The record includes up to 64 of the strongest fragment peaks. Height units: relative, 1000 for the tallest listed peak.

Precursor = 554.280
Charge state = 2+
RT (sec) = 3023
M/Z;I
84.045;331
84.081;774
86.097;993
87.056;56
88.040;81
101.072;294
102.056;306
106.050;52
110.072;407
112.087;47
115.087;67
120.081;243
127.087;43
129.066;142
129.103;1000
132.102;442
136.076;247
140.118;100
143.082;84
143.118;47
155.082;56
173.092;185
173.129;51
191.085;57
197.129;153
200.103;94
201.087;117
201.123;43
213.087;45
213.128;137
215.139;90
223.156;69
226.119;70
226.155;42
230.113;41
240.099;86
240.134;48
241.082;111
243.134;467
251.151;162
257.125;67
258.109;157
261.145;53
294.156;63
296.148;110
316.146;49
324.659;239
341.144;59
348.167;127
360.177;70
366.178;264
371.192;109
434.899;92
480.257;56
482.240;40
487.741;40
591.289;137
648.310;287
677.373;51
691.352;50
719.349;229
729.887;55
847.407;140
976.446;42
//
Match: HLDPQGAQEL
Confidence: very high, 99%
Modified residues: none
Elemental formula: C47H74N14O17
Calculated mass: 1106.5356 Da
Intensity explained: 60%
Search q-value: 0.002
Protein: Integrator complex subunit 4 (INTS4, Q96HW7)
Residues: 626-635
Species: Homo sapiens
Ions assigned:
* 84.05 = Imm-E-18
* 86.10 = Imm-L/I
* 88.04 = Imm-D
* 101.07 = Imm-Q
* 102.06 = Imm-E
* 110.07 = Imm-H
* 129.07 = internal-GA
* 132.10 = y1
* 200.10 = internal-AQ
* 213.09 = internal-DP
* 223.16 = a2
* 226.12 = internal-PQ
* 230.11 = internal-QE-28
* 240.10 = internal-QE-18
* 243.13 = y2-18
* 251.15 = b2
* 257.13 = internal-QGA
* 258.11 = internal-QE
* 261.15 = y2
* 296.15 = b5^2
* 316.15 = b6-17^2
* 324.66 = b6^2
* 341.14 = internal-DPQ
* 348.17 = b3-18
* 360.18 = b7^2
* 366.18 = b3
* 371.19 = y3-18
* 482.24 = internal-PQGAQ
* 591.29 = b5
* 648.31 = b6
* 691.35 = a7
* 719.35 = b7
* 847.41 = b8
* 976.45 = b9

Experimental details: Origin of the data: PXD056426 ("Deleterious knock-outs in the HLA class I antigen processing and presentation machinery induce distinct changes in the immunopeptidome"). Source organism: Homo sapiens. Experimental condition: strain: HAP1; material: cultured cells; extract: HLA class I immunopeptides (W6/32 immunoprecipitation). Sample preparation did not include digestion with a protease. Data were collected with HCD fragmentation on Q Exactive HF.